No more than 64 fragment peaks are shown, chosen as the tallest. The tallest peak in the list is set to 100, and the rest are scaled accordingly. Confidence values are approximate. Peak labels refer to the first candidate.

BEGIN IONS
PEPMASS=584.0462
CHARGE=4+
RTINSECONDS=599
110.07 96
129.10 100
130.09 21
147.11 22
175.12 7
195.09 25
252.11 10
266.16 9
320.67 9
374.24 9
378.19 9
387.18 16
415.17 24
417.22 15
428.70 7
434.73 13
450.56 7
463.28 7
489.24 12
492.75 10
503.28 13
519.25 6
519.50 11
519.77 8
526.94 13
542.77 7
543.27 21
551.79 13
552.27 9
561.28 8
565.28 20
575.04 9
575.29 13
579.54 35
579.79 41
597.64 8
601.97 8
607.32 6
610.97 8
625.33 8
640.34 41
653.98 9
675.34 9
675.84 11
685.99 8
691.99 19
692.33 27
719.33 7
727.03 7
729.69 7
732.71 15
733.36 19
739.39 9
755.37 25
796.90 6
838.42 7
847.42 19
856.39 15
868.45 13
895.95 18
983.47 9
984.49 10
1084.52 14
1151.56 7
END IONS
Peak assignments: {"147.11": "y1", "374.24": "y3", "503.28": "y4", "640.34": "y5", "320.67": "y5(2+)", "755.37": "y6", "378.19": "y6(2+)", "868.45": "y7", "434.73": "y7(2+)", "983.47": "y8", "1084.52": "y9", "542.77": "y9(2+)", "675.34": "y11(2+)", "450.56": "y11(3+)", "739.39": "y12(2+)", "796.90": "y13(2+)", "895.95": "y15(2+)", "597.64": "y15(3+)", "732.71": "y19(3+)", "195.09": "b2", "252.11": "b3", "415.17": "b4", "543.27": "b5", "856.39": "b8", "428.70": "b8(2+)", "984.49": "b9", "492.75": "b9(2+)", "561.28": "b10(2+)", "625.33": "b11(2+)", "417.22": "b11(3+)", "675.84": "b12(2+)", "733.36": "b13(2+)", "489.24": "b13(3+)", "526.94": "b14(3+)", "847.42": "b15(2+)", "565.28": "b15(3+)", "610.97": "b16(3+)", "653.98": "b17(3+)", "691.99": "b18(3+)", "729.69": "b19(3+)", "129.10": "y1-H2O", "130.09": "y1-NH3", "552.27": "b10-H2O(2+)", "387.18": "a4", "579.54": "p-H2O(4+)", "579.79": "p-NH3(4+)", "266.16": "internal-KH", "110.07": "imm H", "692.33": "b18(3+) M+1"}
Best hit: HGGYKPTDKHKTDLN(deam)HENLK, 0.99
Molecular formula: C101H157N31O33
Calculated mass: 2332.1560 Da
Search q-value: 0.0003
Order not fixed by the main ion series: P6-T7

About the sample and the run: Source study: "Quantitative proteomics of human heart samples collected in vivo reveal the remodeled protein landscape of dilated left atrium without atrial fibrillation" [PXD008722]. Sample species: Homo sapiens. Sample conditions: material: right atrium biopsy; clinical group: mitral valve regurgitation; fraction: 1. Protease for the digest: trypsin. Fragmentation by HCD; spectra measured on Q Exactive.